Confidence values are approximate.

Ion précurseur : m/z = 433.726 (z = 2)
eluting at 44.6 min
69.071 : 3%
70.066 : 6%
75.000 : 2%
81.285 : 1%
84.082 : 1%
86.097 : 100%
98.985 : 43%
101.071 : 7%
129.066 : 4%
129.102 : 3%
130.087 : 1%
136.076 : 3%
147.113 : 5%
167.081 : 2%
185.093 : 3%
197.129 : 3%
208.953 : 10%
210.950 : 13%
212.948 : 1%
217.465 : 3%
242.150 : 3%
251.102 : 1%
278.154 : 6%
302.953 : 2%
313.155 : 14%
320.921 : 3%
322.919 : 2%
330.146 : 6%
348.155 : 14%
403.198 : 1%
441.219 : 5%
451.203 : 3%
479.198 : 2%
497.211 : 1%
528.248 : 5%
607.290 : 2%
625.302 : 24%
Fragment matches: y1 +K 147.113, y2 +M 278.154, y3 +Y 441.219, y4 +S 528.248, y5 +P 625.302, y5 2+ 313.155, b2 +GA 129.066, b3 +I 242.150, y1-H2O 129.102, y1-NH3 130.087, y5-H2O 607.290, a2 101.071, internal-PS-H2O 167.081, internal-PS 185.093, internal-SY 251.102, internal-PSY-H2O 330.146, internal-PSY 348.155, internal-PSYM 479.198, P immonium 70.066, K-NH3 immonium 84.082, L/I immonium 86.097, Y immonium 136.076
Candidate: GAIPSYMK, probability 0.99
Mods: none | Share of listed intensity explained: 70% | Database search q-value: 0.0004 | Protein's organism: Homo sapiens | Measured neutral mass: 865.437 Da | Stretches of unproven order: G1-A2

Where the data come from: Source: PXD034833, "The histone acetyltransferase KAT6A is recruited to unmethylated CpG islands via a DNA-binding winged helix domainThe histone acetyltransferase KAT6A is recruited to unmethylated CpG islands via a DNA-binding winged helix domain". Sample: Homo sapiens. Digested with trypsin. Peptides were fragmented with HCD and the spectra were recorded on Q Exactive HF.